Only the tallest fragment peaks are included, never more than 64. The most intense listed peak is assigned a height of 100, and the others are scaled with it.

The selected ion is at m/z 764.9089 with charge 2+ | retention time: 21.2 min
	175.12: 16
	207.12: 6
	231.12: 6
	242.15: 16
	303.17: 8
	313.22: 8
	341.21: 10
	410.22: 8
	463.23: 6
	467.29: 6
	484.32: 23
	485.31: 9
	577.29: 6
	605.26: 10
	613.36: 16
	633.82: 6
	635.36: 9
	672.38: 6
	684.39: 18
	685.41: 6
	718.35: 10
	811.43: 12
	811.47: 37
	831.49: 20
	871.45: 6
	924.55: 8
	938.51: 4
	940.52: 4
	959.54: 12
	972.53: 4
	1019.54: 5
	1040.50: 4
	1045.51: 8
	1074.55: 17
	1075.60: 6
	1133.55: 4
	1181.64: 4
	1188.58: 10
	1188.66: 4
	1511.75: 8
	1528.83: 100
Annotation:
y1	175.12
y4	484.32
y5	613.36
y6	684.39
y7	831.49
y8	959.54
y9	1074.55
y10	1188.58
b3	242.15
b4	341.21
b10	1045.51
y4-NH3	467.29
Call: GALVNDQFAEPLVR
Estimated confidence: firm
Chemical formula: C68H109N19O21; Matched intensity: 35%; Bonds covered: 9 of 13; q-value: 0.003; Neutral mass: 1527.803 Da; Cleavage: one end was not made by the enzyme; Stretches of unproven order: G1-L3, P11-V13

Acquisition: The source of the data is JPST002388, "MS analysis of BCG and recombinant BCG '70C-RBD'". The study checks expression of a recombinant fusion protein (MPB70 C-terminal region with the SARS-CoV-2 spike receptor-binding domain) in Mycobacterium bovis BCG. Culture filtrate and cell lysate of parental BCG and recombinant BCG 70C-RBD were separated by SDS-PAGE, and bands near 40 and 60 kDa were analysed by LC-MS/MS. Sauton medium cultures; culture filtrate and cell lysate separated by SDS-PAGE; 40 and 60 kDa bands excised, reduced, alkylated, in-gel trypsin digestion; nanoLC on TripleTOF 5600+ in data-dependent mode. Recorded for this sample: organism: Mycobacterium bovis BCG; medium: Sauton medium; extract: SDS-PAGE gel band, in-gel trypsin digest. Proteolysis: trypsin. Mass spectrometer used: TripleTOF 5600.